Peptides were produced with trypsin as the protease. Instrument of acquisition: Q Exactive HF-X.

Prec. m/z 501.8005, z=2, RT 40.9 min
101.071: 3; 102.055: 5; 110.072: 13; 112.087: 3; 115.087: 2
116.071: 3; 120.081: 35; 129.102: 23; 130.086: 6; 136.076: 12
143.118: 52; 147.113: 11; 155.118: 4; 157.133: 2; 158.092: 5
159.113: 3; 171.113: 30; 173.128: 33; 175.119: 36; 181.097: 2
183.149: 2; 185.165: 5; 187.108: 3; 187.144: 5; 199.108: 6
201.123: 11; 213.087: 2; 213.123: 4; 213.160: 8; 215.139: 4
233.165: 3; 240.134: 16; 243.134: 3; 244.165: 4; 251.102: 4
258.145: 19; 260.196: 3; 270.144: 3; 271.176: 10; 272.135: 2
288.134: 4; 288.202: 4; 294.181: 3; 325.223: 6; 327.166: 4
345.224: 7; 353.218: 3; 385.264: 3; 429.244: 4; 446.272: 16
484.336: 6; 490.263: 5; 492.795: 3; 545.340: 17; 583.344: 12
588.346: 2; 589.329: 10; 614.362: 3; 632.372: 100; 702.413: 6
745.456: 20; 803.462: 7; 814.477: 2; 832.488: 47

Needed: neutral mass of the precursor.
1001.586 Da, obtained as 2 × (m/z − 1.00728).

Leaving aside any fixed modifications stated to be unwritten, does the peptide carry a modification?
No modification to report.

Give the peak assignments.
175.119 [y(1) +R], 288.202 [y(2) +I], 345.224 [y(3) +G], 446.272 [y(4) +T], 545.340 [y(5) +V], 632.372 [y(6) +S], 745.456 [y(7) +I], 832.488 [y(8) +S], 171.113 [b(2) +GL], 258.145 [b(3) +S], 158.092 [y(1)-NH3], 271.176 [y(2)-NH3], 429.244 [y(4)-NH3], 614.362 [y(6)-H2O], 814.477 [y(8)-H2O], 240.134 [b(3)-H2O], 353.218 [b(4)-H2O], 143.118 [a(2)], 492.795 [parent-H2O++], 159.113 [int. SV-CO], 173.128 [int. LS-CO], 187.108 [int. SV], 201.123 [int. LS], 112.087 [immonium R-NH3]

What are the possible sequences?
GLSISVTGIR [firm]

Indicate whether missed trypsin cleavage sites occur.
No missed cleavages.

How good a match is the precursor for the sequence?
Referenced to the computed m/z of 501.8007, the error is -0.5 ppm.

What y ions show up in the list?
y1, y2, y3, y4, y5, y6, y7 and y8.